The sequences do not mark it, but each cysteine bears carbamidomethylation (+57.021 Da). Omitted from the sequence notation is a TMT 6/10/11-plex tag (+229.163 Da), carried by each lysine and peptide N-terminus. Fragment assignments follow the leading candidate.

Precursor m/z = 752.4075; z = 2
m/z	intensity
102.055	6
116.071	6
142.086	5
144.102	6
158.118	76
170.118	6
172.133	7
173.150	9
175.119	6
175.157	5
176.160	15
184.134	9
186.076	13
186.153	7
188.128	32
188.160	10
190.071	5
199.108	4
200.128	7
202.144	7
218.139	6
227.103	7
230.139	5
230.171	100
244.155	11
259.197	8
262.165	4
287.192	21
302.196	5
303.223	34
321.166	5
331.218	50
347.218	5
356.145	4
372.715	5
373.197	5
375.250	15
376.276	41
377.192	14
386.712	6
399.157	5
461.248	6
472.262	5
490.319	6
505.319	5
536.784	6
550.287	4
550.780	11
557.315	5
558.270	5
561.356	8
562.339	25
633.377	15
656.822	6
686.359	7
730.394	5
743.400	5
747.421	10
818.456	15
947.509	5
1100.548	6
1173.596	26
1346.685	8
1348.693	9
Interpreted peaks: 376.276 [y1 +K]; 505.319 [y2 +E]; 562.339 [y3 +G]; 633.377 [y4 +A]; 747.421 [y5 +N]; 818.456 [y6 +A]; 947.509 [y7 +E]; 1173.596 [y9 +PE]; 331.218 [b1 +T]; 557.315 [b3 +PE]; 686.359 [b4 +E]; 730.394 [y5-17]; 303.223 [a1]; 743.400 [prec-18^2+]; 356.145 [internal PEE]; 102.055 [imm. E]; 230.171 [intact tag]
Candidate peptides: {"TPEEANAGEK": "99%"}
Molecular formula: C58[13C]8H108N14[15N]2O23
Monoisotopic mass: 1502.7982 Da
Share of listed intensity explained: 45%
Source protein: CapZ-interacting protein (Rcsd1, Q3UZA1)
Position in protein: 256-265
Precursor neutral mass: 1502.800 Da

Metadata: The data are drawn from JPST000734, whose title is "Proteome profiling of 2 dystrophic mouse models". The specimen is from Mus musculus. Sample details: strain: C57BL/6 background; material: tibialis anterior muscle; health: mixed: healthy and Duchenne muscular dystrophy models; time: 16 weeks of age; multiplexed genotypes: wild type, mdx, mdx52 (3 mice each); fraction: IEF fraction 33. Protease for the digest: trypsin. The measurements used Q Exactive as the mass spectrometer and HCD for fragmentation.